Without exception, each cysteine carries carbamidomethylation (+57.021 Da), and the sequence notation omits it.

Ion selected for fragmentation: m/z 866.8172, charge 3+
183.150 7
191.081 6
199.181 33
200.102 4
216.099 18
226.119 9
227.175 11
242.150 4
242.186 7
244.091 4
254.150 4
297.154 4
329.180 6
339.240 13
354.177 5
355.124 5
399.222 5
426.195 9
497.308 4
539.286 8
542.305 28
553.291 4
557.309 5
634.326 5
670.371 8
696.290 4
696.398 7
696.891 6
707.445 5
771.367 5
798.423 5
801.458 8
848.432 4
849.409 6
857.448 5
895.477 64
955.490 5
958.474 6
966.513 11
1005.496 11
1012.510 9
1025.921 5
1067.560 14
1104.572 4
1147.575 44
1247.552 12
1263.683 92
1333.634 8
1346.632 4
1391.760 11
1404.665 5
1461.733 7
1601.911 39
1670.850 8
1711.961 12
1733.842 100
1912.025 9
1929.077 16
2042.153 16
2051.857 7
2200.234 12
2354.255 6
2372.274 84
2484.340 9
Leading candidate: ILGDGTIQAQPIKPVTAPQQPAAAGR
Chance of being right: 0.99
Not ruled out: nothing close
Monoisotopic mass: 2597.4289 Da
Cleavages seen: 12 of 25
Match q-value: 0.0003
From protein: Stage V sporulation protein D (spoVD, A0ABY3ZBL0)
Protein positions: 685-710
Taxon: Streptomyces rimosus
Order not shown by the fragments: G3-D4, G5-T6, Q8-Q10, P11-I12, P14-V15, P18-Q19, P21-R26
Identified fragments: 1263.683: y13 | 2372.274: y24 | 895.477: y9 | 1601.911: y16 | 199.181: a2 | 542.305: y6 | 1929.077: b19 | 2042.153: y20 | 1067.560: y11 | 339.240: internal PIK | 2200.234: y22 | 1711.961: y17-H2O | 966.513: y10 | 1391.760: y14 | 227.175: b2 | 226.119: internal QP | 801.458: y16++ | 539.286: b6-H2O | 670.371: b7 | 696.398: y14++ | 242.186: internal IK | 2354.255: y24-H2O | 399.222: b4 | 354.177: internal PQQ | 242.150: internal IQ | 200.102: internal QA | 297.154: internal AQP

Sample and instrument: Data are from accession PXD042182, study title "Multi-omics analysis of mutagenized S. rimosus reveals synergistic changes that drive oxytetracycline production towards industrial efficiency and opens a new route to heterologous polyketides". The analysed material came from Streptomyces rimosus subsp. rimosus. Enzyme used for proteolysis: trypsin. Instrument of acquisition: Q Exactive HF. Where isotope peaks gave a fragment's charge, it was converted to its singly charged m/z.